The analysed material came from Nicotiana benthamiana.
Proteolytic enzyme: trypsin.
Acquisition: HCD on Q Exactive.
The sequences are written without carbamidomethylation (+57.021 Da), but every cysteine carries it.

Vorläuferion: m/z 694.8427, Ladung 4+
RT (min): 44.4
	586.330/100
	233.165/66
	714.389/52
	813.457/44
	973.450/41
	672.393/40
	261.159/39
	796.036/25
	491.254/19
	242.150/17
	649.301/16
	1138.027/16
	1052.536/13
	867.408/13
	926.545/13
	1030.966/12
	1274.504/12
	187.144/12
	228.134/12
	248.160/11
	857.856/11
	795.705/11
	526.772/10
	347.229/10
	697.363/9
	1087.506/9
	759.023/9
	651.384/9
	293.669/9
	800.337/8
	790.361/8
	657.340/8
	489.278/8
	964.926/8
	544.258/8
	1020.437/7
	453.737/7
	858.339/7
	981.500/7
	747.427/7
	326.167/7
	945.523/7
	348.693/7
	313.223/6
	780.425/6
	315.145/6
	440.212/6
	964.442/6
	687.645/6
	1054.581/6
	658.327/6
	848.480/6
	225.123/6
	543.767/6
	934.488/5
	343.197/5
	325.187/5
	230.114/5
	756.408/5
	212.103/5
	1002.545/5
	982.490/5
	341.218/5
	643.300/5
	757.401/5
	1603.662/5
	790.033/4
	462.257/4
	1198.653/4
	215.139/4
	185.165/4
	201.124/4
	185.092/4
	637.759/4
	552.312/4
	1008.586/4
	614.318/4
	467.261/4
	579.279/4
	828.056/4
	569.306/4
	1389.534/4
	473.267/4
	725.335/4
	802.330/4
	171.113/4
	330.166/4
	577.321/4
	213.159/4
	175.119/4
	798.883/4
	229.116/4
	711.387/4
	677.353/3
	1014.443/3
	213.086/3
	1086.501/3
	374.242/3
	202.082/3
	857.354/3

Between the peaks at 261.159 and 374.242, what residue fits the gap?
The gap is 113.083, which matches leucine or isoleucine (L/I), residue mass 113.084.

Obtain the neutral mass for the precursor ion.
2775.342 Da, which is the difference m/z − 1.00728 multiplied by 4.

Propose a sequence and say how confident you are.
1. LFIQTIDPDHEDRFDFDPLDVTK - almost certain

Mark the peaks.
- 185.092: internal DP-CO
- 187.144: internal TI-CO
- 201.124: internal VT
- 212.103: internal QT-H2O
- 213.086: internal DP
- 215.139: internal TI
- 229.116: internal ID
- 230.114: internal QT
- 233.165: a2
- 242.150: internal IQ
- 248.160: y2
- 261.159: b2
- 325.187: internal IQT-H2O
- 330.166: internal TID
- 343.197: internal IQT
- 347.229: y3
- 374.242: b3
- 462.257: y4
- 649.301: y16+++
- 672.393: y6
- 687.645: y17+++
- 725.335: y18+++
- 759.023: y19+++
- 790.361: y13-NH3++
- 798.883: y13++
- 813.457: b7-H2O
- 867.408: y14++
- 934.488: y8
- 964.442: y16-H2O++
- 973.450: y16++
- 1030.966: y17++
- 1087.506: y18++
- 1138.027: y19++